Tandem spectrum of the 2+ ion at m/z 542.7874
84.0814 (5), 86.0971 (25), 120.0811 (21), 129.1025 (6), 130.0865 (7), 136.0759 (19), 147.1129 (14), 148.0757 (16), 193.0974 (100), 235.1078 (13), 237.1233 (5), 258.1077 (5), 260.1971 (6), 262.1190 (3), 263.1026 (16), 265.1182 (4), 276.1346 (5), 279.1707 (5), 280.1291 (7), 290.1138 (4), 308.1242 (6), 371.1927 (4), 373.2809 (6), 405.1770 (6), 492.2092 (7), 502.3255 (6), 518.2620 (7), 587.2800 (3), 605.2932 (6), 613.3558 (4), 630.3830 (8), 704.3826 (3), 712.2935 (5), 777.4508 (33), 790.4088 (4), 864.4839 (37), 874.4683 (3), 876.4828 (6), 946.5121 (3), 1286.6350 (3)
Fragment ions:
* 193.0974 = a1
* 864.4839 = y7
* 777.4508 = y6
* 86.0971 = immonium L/I
* 120.0811 = immonium F
* 136.0759 = immonium Y
* 147.1129 = y1
* 235.1078 = int(SF)
* 630.3830 = y5
* 280.1291 = a2
* 492.2092 = int(SFQE)
* 130.0865 = y1-17
* 518.2620 = int(FQEL)
* 405.1770 = int(FQE)
* 502.3255 = y4
* 129.1025 = y1-18
* 373.2809 = y3
* 308.1242 = b2
* 260.1971 = y2
* 84.0814 = immonium K-17
* 712.2935 = b5
* 276.1346 = int(FQ)
* 258.1077 = int(QE)
* 371.1927 = int(QEL)
* 290.1138 = b2-18
* 613.3558 = y5-17
Best hit: (+57.02)-YSFQELIK
Confidence: 0.85
Formula: C51H77N11O15 | Precursor mass error: +0.2 ppm | Precursor neutral mass: 1083.560 Da | Order taken from the database: none

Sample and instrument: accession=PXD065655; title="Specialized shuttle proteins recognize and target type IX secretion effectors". The origin of the sample is Flavobacterium johnsoniae. Recorded for this sample: strain: CJ1827 (streptomycin-resistant derivative of ATCC 17061); material: cell lysate; medium: Casitone Yeast Extract (CYE); extract: anti-GFP co-immunoprecipitation after DSSO cross-linking. Proteins were subjected to digestion with trypsin. Mass spectrometer used: Q Exactive Plus. These are deconvoluted peaks, so an ion of higher charge, the precursor included, can appear at its 1+ m/z.